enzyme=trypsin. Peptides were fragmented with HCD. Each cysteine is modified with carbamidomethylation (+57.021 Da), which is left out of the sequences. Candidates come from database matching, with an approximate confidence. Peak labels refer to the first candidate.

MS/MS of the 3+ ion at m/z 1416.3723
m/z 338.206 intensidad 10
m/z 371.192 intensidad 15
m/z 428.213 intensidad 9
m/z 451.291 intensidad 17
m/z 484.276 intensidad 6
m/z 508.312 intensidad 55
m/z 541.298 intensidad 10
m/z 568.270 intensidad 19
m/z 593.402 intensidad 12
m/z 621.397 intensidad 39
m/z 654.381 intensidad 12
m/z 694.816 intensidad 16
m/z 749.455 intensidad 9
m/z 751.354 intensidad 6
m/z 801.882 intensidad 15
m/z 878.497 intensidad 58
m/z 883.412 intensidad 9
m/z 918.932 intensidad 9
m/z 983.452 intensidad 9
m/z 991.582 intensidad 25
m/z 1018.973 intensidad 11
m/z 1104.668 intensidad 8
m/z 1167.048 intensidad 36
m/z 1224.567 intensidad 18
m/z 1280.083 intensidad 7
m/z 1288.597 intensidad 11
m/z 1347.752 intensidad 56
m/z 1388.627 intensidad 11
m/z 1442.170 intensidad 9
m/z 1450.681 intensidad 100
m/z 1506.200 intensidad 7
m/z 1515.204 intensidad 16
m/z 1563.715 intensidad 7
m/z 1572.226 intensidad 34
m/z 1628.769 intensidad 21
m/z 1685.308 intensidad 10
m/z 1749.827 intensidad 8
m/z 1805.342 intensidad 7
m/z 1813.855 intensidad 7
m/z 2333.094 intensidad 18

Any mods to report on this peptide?
Yes; cyclisation to pyroglutamate on the N-terminus.

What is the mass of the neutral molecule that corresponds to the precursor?
It is 4246.095 Da, since (m/z − 1.00728) × 3 gives that value.

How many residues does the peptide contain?
Its length is 36 residues.

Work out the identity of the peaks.
1388.627 [y10+], 694.816 [y10++], 751.354 [y11++ +I], 801.882 [y12++ +T], 883.412 [y13++ +Y], 918.932 [y14++ +A], 983.452 [y15++ +E], 1018.973 [y16++ +A], 2333.094 [y19+ +PAQ], 1167.048 [y19++], 1224.567 [y20++ +D], 1288.597 [y21++ +Q], 1450.681 [y24++ +PNI], 1515.204 [y25++ +E], 1572.226 [y26++ +N], 1628.769 [y27++ +L], 1685.308 [y28++ +L], 1749.827 [y29++ +E], 1813.855 [y30++ +Q], 338.206 [b3+ +(-17.03)-QIL], 451.291 [b4+ +L], 508.312 [b5+ +G], 621.397 [b6+ +I], 749.455 [b7+ +Q], 878.497 [b8+ +E], 991.582 [b9+ +L], 1104.668 [b10+ +L], 1347.752 [b12+ +NE], 1280.083 [y21-NH3++], 1442.170 [y24-NH3++], 1506.200 [y25-H2O++], 1563.715 [y26-NH3++], 1805.342 [y30-NH3++], 593.402 [a6+], 371.192 [int IQE], 428.213 [int GIQE], 484.276 [int IQEL], 568.270 [int PNIQD]

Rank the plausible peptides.
(-17.03)-QILLGIQELLNEPNIQDPAQAEAYTIYCQNRVEYEK
Confidence: 0.99

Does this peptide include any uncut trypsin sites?
1, C-terminal to R31.

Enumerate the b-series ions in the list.
b3, b4, b5, b6, b7, b8, b9, b10 and b12.

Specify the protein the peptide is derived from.
SUMO-conjugating enzyme UBC9 (UBE2I, P63279), residues 111 to 146.